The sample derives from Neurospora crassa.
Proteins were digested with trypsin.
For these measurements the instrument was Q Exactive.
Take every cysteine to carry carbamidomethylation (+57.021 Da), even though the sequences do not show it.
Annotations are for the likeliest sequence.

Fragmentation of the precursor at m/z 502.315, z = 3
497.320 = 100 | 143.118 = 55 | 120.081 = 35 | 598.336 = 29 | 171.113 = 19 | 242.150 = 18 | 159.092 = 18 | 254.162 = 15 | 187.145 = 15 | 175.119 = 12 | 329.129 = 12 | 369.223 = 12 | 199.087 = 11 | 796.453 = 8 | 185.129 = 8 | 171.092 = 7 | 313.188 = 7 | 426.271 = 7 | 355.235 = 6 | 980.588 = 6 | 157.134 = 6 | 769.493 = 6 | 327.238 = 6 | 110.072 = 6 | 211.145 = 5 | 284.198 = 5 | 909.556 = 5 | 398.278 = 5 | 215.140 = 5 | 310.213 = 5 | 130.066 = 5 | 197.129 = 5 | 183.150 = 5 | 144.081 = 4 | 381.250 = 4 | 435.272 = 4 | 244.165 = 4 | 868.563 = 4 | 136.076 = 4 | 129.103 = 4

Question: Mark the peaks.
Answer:
m/z 497.320: y4
m/z 143.118: a2
m/z 171.113: b2
m/z 242.150: b3
m/z 254.162: int PR
m/z 185.129: int LA
m/z 355.235: int AGLL
m/z 980.588: y9
m/z 157.134: int LA-CO
m/z 284.198: int GLL
m/z 909.556: y8
m/z 244.165: y2
m/z 129.103: y1-H2O

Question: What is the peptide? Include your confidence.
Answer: AVAGLLALALDPRPK (90%)